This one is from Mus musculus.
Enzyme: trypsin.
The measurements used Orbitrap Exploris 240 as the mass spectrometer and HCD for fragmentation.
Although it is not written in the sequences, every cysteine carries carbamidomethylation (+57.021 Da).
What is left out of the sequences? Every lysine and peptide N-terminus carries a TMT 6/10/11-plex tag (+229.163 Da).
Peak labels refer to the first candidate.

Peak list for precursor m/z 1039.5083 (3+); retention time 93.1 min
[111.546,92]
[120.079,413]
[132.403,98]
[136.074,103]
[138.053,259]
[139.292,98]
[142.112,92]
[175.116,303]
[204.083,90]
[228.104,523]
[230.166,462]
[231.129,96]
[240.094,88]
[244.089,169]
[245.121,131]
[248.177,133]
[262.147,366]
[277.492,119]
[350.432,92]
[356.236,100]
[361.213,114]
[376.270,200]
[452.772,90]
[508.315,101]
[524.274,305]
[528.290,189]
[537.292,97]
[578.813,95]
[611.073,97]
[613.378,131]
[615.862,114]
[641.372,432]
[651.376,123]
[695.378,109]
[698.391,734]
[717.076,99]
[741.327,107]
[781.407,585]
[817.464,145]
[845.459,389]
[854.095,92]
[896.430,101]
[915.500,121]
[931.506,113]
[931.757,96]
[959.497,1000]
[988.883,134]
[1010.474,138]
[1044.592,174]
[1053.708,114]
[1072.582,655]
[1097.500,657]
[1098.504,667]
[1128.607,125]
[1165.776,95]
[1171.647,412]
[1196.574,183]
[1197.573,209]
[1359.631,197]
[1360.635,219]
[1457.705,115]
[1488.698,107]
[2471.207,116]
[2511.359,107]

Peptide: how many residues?
Number of residues: 28.

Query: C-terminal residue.
R, that is, arginine.

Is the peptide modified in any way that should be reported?
Negative.

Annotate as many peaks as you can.
175.116,y1
262.147,y2
361.213,y3
524.274,y4
781.407,y7
896.430,y8
1010.474,y9
1097.500,y10
1196.574,y11
1359.631,y12
528.290,b4
641.372,b5
698.391,b6
845.459,b7
959.497,b8
1072.582,b9
1171.647,b10
245.121,y2-NH3
613.378,a5
817.464,a7
931.506,a8
1044.592,a9
244.089,int(DQ)
120.079,imm. F
136.074,imm. Y
230.166,whole tag
1098.504,y10 13C
1197.573,y11 13C
1360.635,y12 13C

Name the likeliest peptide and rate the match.
GPSGLGFNIVGGTDQQYVSNDSGIYVSR (99%)

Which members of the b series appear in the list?
b4, b5, b6, b7, b8, b9 and b10.

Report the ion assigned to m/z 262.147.
For m/z 262.147, the assignment is y2: the last 2 residues (SR), charge 1+.

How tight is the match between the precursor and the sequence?
The error is -12.3 ppm, given a calculated m/z of 1039.5211.